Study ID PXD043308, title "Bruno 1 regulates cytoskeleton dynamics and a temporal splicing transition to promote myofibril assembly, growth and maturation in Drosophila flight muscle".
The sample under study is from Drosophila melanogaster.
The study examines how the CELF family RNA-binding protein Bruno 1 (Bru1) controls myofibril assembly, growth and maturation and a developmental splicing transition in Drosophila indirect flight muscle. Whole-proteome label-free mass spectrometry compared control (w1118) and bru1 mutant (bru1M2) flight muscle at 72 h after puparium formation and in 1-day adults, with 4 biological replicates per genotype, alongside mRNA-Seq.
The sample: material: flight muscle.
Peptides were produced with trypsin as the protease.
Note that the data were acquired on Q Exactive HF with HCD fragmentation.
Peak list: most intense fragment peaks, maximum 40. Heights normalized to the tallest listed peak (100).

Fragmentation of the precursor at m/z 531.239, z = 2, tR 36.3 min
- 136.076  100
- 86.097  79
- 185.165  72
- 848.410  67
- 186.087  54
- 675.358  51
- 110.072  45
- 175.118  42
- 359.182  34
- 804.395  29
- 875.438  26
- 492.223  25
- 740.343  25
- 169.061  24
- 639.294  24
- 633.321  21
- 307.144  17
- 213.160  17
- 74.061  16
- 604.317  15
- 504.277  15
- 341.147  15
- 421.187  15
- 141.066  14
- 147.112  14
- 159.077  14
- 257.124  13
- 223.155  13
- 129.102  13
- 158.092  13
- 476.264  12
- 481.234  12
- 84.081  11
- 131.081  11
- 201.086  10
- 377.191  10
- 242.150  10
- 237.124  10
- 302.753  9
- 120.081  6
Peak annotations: 136.076 (immonium Y), 492.223 (y4), 740.343 (y6), 639.294 (y5), 307.144 (y2), 74.061 (a1), 421.187 (y3), 141.066 (b2-H2O), 147.112 (y1), 159.077 (b2), 129.102 (y1-H2O), 84.081 (immonium K-NH3), 131.081 (a2), 120.081 (immonium F)
Rank 1: TGYTFANC[+57.0215]K
Conf.: 0.99
Bond coverage: 7 of 8
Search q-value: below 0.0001
Protein: Elongation factor Ts, mitochondrial (mEFTs, Q9VJC7)
Protein positions: 39-47
Organism: Drosophila melanogaster
Residues the ladder does not order: T1-G2